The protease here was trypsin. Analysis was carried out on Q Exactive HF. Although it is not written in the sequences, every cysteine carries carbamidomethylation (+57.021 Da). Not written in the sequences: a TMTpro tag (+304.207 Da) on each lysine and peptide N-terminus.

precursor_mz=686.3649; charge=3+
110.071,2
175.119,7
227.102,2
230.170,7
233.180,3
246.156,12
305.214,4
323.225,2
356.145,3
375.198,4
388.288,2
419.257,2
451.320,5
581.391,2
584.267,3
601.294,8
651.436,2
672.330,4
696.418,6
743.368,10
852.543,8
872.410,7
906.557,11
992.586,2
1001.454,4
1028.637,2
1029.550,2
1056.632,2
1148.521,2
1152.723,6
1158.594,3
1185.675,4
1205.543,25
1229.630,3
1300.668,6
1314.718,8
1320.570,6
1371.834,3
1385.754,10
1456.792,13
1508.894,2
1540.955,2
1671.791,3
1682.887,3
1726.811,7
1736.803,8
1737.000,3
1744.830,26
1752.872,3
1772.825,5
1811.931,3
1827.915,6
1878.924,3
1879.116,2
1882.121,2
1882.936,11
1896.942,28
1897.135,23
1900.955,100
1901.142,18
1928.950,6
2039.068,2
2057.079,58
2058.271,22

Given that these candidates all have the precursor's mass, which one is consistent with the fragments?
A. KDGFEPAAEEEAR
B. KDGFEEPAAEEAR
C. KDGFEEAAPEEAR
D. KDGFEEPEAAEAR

(C)

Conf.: almost certain, 99%
Peak assignments: [(175.119, "y1 +R"), (246.156, "y2 +A"), (375.198, "y3 +E"), (601.294, "y5 +PE"), (672.330, "y6 +A"), (743.368, "y7 +A"), (872.410, "y8 +E"), (1001.454, "y9 +E"), (1148.521, "y10 +F"), (1205.543, "y11 +G"), (1320.570, "y12 +D"), (852.543, "b2 +KD"), (1056.632, "b4 +GF"), (1185.675, "b5 +E"), (1314.718, "b6 +E"), (1385.754, "b7 +A"), (1456.792, "b8 +A"), (1682.887, "b10 +PE"), (1811.931, "b11 +E"), (584.267, "y5-NH3"), (1028.637, "a4"), (2057.079, "prec"), (356.145, "internal-PEE"), (305.214, "tag ion")]
Apparently also in the isolation window: NVTTKPSATVK/3 at m/z 686.76, with y1 451.320, y3 651.436, y6 906.557, b5 1152.723, b9 1508.894, y9 1540.955